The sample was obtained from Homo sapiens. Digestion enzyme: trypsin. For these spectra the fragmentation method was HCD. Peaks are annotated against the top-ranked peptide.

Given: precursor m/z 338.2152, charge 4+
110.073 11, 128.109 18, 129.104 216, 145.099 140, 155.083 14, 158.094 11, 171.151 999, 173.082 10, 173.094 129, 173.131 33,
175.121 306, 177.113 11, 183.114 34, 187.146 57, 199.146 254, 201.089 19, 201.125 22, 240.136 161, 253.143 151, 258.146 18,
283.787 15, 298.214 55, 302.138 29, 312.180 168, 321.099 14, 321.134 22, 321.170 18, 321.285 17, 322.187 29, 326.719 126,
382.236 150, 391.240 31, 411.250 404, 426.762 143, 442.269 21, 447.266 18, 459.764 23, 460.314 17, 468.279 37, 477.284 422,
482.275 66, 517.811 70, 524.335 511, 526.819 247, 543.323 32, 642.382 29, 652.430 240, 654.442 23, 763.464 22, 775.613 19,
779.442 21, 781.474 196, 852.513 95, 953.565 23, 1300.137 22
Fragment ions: 175.121 is y1, 312.180 is y2, 411.250 is y3, 524.335 is y4, 652.430 is y5, 326.719 is y5^2+, 781.474 is y6, 391.240 is y6^2+, 852.513 is y7, 426.762 is y7^2+, 953.565 is y8, 477.284 is y8^2+, 526.819 is y9^2+, 199.146 is b2, 298.214 is b3, 158.094 is y1-NH3, 763.464 is y6-H2O, 382.236 is y6-H2O^2+, 468.279 is y8-H2O^2+, 517.811 is y9-H2O^2+, 171.151 is a2, 145.099 is internal-TA-CO, 155.083 is internal-TA-H2O, 173.094 is internal-TA, 173.131 is internal-VT-CO, 183.114 is internal-VT-H2O, 201.089 is internal-AE, 201.125 is internal-VT, 240.136 is internal-EK-H2O, 258.146 is internal-EK, 302.138 is internal-TAE, 442.269 is internal-AEKI, 110.073 is imm. H
Candidate sequences:
1. VVVVTAEKIVHR	99%
Mods: none
Theoretical neutral mass: 1348.8191 Da
Error: +9.3 ppm
Share of listed intensity explained: 86%
Protein match: Serine/threonine-protein phosphatase CPPED1 (CPPED1, Q9BRF8)
Location: 280-291
Residues the ladder does not order: none